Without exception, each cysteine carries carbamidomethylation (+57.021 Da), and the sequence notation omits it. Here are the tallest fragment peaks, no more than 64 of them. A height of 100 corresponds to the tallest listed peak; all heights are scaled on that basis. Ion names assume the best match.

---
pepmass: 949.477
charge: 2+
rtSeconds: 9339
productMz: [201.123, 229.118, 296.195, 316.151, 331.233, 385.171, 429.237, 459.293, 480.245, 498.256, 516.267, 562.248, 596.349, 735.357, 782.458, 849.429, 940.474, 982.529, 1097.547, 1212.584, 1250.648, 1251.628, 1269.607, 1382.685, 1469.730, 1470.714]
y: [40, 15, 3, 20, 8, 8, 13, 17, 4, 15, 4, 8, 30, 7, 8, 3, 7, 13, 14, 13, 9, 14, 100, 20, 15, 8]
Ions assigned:
ion	m/z
y3 +LAK	331.233
y4 +Q	459.293
y5 +H	596.349
y7 +SV	782.458
y9 +AE	982.529
y10 +D	1097.547
y11 +D	1212.584
y12 +G	1269.607
y13 +L	1382.685
y14 +S	1469.730
y14++	735.357
y16++ +LD	849.429
b2 +IS	201.123
b4 +LD	429.237
b5 +S	516.267
b3-H2O	296.195
b5-H2O	498.256
p-H2O++	940.474
internal LD	229.118
internal SLD	316.151
Hits:
  ISLDSLGDDAESVHQLAK: near certain, 99%
Monoisotopic mass: 1896.9429 Da
Bonds covered: 11 of 17
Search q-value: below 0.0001
Protein match: Glycosyl transferase, group 2 family protein (PP_1792, Q88LY4)
Protein positions: 297-314
Species: Pseudomonas putida
Observed mass: 1896.939 Da
Order not fixed by the main ion series: I1-S2, L3-D4, A10-E11, S12-V13, L16-K18

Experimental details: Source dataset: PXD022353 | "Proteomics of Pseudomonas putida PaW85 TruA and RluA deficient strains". This sample is of Pseudomonas putida KT2440 origin. Sample details: strain: PaW85 (KT2440 isogenic); material: whole cells; genotype: rluA deletion; medium: M9 glucose + casamino acids; time: mid-log phase. The digest was prepared with trypsin. Instrument: LTQ Orbitrap XL.